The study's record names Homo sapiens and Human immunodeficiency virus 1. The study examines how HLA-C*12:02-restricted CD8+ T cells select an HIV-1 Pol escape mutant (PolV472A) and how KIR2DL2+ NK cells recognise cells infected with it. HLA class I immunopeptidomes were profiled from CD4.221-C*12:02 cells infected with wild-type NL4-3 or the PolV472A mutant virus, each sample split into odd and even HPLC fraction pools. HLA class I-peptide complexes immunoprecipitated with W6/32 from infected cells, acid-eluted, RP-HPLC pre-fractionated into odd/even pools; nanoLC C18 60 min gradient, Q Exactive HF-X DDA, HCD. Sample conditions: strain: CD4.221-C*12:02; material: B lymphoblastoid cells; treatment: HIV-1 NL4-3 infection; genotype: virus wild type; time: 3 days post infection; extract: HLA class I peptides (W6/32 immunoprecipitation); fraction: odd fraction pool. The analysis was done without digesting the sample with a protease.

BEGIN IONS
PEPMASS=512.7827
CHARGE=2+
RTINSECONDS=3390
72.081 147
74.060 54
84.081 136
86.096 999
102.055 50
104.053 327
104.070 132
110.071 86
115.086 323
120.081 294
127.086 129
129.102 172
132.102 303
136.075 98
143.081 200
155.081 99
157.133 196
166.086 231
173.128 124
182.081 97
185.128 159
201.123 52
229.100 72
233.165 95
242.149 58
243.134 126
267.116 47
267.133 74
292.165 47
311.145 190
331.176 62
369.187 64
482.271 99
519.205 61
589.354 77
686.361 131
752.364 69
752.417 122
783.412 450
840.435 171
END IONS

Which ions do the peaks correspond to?
| m/z | ion |
|---|---|
| 369.187 | y3 |
| 482.271 | y4 |
| 686.361 | y6 |
| 783.412 | y7 |
| 840.435 | y8 |
| 185.128 | b2 |
| 242.149 | b3 |
| 157.133 | a2 |
| 127.086 | int. GP-CO |
| 155.081 | int. GP |
| 72.081 | V immonium |
| 86.096 | L/I immonium |
| 110.071 | H immonium |
| 120.081 | F immonium |

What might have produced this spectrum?
IAGPGFINVH (prob. 0.99)

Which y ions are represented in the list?
y3, y4, y6, y7 and y8.

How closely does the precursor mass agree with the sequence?
The error is +0.7 ppm relative to the theoretical m/z of 512.7824.

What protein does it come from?
Arginine--tRNA ligase, cytoplasmic (RARS1, P54136, Homo sapiens), residues 156 to 165.